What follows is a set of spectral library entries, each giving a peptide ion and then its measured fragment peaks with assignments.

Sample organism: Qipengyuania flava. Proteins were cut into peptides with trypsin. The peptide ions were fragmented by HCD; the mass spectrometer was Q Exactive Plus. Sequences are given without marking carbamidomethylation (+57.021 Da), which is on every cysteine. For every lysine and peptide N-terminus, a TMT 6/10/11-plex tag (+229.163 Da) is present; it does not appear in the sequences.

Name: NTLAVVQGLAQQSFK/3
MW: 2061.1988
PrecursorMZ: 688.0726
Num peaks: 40
101.071 186 immonium Q
104.053 71
120.081 106 immonium F
186.087 135 int(QG)
200.103 129 int(AQ)
228.134 142 int(VQ)
230.170 175 whole tag
240.097 74
257.124 65 int(QQ)
285.155 142 int(VQG)
315.194 80
364.728 179
376.275 487 y1
414.259 151
424.743 86 y5-H2O^2
445.259 70 b2
461.245 87
506.802 446
523.343 368 y2
527.373 188
558.345 182 b3
610.375 740 y3
629.380 723 b4
640.458 100
673.324 265
720.418 64 y4-H2O
721.405 157 y4-NH3
727.444 65
728.448 999 b5
738.432 337 y4
768.518 188
827.517 453 b6
849.465 141 y5-NH3
866.496 187 y5
937.530 174 y6
955.568 140 b7
1012.597 319 b8
1107.630 79 y8
1125.684 99 b9
1126.671 66
Match probability: 0.99

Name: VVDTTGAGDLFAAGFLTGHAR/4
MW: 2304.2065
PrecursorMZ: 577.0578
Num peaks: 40
101.071 145
120.081 999 immonium F
136.075 136
175.119 168 y1
185.129 263
191.117 115 int(FA-CO)
199.144 129
213.123 541
219.112 128 int(FA)
230.169 391 whole tag
233.105 115
261.159 114 int(LF)
301.114 111 int(GAGD)
312.190 321
329.237 289 b1
355.070 137
355.207 465
364.213 66
376.276 300
383.214 103 y3
392.723 164
428.306 310 b2
431.315 485
440.238 191 y4
443.314 603
505.257 141
541.281 388 y5
543.334 559 b3
558.344 114
626.373 205 b4-H2O
644.378 211 b4
654.368 314 y6
745.422 123 b5
801.431 122 y7
802.448 280 b6
858.454 439 y8
929.494 356 y9
1000.528 336 y10
1045.522 105 b9
1147.587 138 y11
Match probability: 0.99

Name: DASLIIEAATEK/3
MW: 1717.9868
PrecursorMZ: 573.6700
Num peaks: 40
102.055 235 immonium E
120.081 225
136.075 97
159.076 59 int(AS)
175.119 96
187.071 144
215.139 63 int(IE-CO)
230.170 403 whole tag
243.133 165 int(IE)
248.180 60
270.108 67
288.119 73
365.212 86
376.275 695 y1
421.762 119
459.283 63
475.346 86
503.266 144 b3
505.318 294 y2
547.291 418
588.354 100 y3-H2O
589.385 152
598.337 60 b4-H2O
606.369 379 y3
616.349 730 b4
646.358 194
659.394 107 y4-H2O
677.402 244 y4
711.678 73
729.433 999 b5
747.409 113
748.434 182 y5
804.424 157
842.516 169 b6
859.471 72 y6-H2O
877.479 78 y6
905.473 90
933.470 505
971.559 73 b7
1032.538 105
Match probability: 0.99